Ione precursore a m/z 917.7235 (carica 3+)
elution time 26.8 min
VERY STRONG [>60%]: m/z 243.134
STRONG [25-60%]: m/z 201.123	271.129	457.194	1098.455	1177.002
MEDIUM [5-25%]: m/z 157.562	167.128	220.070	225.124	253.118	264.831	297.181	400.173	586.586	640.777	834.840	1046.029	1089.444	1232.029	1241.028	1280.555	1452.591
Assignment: [Acetyl]-DIEGVGNQLDTDGDGRGDAC[Carbamidomethyl]DNC[Carbamidomethyl]KK (40%)
Labelled peaks: 243.134 (a2), 253.118 (b2-H2O), 271.129 (b2), 400.173 (b3), 457.194 (b4), 640.777 (y11(2+)), 834.840 (y15(2+)), 1089.444 (y20-H2O(2+)), 1098.455 (y20(2+)), 1232.029 (y23-H2O(2+)), 1241.028 (y23(2+)), 1280.555 (y11), 1452.591 (y13)

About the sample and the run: The sample originates from Flavobacterium johnsoniae UW101. Sample conditions: strain: UW101; extract: SDS-PAGE gel bands, trypsin digest. Cleaved with trypsin. The spectra were recorded on Orbitrap Fusion Lumos.